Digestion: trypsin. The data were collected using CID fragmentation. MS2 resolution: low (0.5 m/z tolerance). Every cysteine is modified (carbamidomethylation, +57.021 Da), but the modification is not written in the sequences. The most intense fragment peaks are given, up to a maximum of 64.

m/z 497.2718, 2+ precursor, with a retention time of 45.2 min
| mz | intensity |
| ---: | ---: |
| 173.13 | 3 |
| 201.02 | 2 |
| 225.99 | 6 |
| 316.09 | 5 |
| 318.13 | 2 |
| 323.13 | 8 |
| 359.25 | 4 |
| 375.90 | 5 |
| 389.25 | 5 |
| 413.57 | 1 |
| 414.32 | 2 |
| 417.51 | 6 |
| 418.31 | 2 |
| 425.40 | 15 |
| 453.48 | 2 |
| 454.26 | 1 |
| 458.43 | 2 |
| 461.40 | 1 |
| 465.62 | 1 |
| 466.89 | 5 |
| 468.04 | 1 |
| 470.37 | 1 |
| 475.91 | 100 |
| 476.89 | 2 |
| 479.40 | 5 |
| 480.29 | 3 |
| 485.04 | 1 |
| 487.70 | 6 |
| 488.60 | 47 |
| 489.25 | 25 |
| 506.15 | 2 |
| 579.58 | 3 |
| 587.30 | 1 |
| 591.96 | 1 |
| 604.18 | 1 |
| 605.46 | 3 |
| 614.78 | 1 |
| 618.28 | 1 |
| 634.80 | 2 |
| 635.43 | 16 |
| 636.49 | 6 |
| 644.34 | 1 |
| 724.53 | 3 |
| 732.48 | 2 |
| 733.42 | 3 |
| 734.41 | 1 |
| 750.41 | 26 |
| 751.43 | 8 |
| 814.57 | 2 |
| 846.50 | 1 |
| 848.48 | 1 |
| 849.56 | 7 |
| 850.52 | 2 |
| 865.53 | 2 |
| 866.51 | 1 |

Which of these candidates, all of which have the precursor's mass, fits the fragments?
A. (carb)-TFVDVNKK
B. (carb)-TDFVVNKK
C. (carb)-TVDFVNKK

Answer C: (carb)-TVDFVNKK. Totals of matched b and y ions: 6 for A, 8 for B and 11 for C.

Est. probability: 0.90
Fragment assignments: 488.60 -> precursor-H2O 2+ | 750.41 -> y6 | 635.43 -> y5 | 425.40 -> y7 2+ | 751.43 -> y6 isotope | 849.56 -> y7 | 636.49 -> y5 isotope | 389.25 -> y3 | 375.90 -> y6 2+ | 359.25 -> b3 | 605.46 -> b5 | 733.42 -> y6-NH3 | 732.48 -> y6-H2O | 506.15 -> b4 | 850.52 -> y7 isotope | 734.41 -> y6-NH3 isotope